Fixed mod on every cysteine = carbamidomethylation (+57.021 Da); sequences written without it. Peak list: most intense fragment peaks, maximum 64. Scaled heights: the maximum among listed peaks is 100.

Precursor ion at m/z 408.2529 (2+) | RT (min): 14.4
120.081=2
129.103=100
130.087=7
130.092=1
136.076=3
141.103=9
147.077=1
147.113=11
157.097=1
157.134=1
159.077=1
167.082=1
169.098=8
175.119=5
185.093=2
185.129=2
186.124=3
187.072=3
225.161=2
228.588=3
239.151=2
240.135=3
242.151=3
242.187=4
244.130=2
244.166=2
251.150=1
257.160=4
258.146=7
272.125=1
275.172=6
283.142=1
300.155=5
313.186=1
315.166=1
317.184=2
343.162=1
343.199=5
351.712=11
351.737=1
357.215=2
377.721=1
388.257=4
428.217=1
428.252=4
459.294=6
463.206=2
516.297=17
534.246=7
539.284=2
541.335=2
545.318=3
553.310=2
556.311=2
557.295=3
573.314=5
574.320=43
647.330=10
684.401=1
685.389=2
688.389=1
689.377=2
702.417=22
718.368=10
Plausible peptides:
* LKDALQK (prob. 0.99)
Mods: none; Formula: C36H66N10O11; Calculated monoisotopic mass: 814.4913 Da; Error: -0.0 ppm; Matched intensity: 67%; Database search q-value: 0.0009; Precursor neutral mass: 814.491 Da; Order taken from the database: none
What each peak is:
129.103,y1-H2O
574.320,y5
702.417,y6
351.712,y6^2+
147.113,y1
258.146,y2-NH3
130.087,y1-NH3
275.172,y2
459.294,y4
343.199,y6-NH3^2+
300.155,internal DAL
428.252,b4
257.160,y2-H2O
242.187,b2
388.257,y3
557.295,y5-NH3
541.335,b5
556.311,y5-H2O
357.215,b3
225.161,b2-NH3
685.389,y6-NH3
313.186,internal ALQ
315.166,internal KDA
428.217,internal DALQ
684.401,y6-H2O

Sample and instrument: The sample originates from Homo sapiens. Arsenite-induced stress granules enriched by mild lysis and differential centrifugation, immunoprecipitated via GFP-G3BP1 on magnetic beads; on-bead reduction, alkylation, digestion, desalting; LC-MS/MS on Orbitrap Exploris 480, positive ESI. Sample details: material: stress granule immunoprecipitate; genotype: FUS wild type; treatment: anti-GFP pull-down (GFP-G3BP1); stress: sodium arsenite 0.5 mM. The enzyme used for digestion was trypsin. These are HCD spectra acquired on Orbitrap Exploris 480.